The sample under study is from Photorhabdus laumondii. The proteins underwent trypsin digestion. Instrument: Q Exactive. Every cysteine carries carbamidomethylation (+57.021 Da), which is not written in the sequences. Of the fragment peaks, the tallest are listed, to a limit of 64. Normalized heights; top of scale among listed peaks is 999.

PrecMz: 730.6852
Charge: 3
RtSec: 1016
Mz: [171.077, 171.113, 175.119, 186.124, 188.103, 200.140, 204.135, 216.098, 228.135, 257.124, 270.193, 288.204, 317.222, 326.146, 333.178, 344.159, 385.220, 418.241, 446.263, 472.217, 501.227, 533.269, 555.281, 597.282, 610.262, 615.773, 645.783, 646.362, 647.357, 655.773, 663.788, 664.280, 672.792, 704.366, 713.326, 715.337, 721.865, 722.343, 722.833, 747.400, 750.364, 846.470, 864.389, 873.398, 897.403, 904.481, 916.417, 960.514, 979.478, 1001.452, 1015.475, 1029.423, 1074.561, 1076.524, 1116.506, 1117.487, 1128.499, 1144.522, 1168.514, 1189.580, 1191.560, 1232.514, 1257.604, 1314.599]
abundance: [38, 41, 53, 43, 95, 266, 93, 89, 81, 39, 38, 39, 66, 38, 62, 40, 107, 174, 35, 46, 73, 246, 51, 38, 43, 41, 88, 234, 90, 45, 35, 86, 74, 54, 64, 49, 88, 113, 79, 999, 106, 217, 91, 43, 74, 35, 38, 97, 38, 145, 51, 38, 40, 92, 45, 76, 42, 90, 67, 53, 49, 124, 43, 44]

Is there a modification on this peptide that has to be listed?
Yes, the following: deamidation on N6.

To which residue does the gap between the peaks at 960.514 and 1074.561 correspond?
The observed gap, 114.047, agrees with the residue mass of asparagine (N), 114.043.

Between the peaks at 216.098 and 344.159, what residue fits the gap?
The spacing of 128.061 matches glutamine (Q), whose residue mass is 128.059.

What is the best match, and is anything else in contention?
{"NTQQKN(deam)GTQDNNVTIDTAAR": "98%"}

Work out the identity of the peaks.
175.119 → y1
188.103 → a2
216.098 → b2
257.124 → internal QQ
326.146 → b3-H2O
344.159 → b3
385.220 → internal QQK
418.241 → y4
472.217 → b4
533.269 → y5
615.773 → b11^2
646.362 → y6
647.357 → y6+i
663.788 → b12-H2O^2
664.280 → b12-NH3^2
672.792 → b12^2
713.326 → b13-H2O^2
715.337 → b6
747.400 → y7
846.470 → y8
873.398 → b8
960.514 → y9
979.478 → y18-NH3^2
1074.561 → y10
1116.506 → b10
1189.580 → y11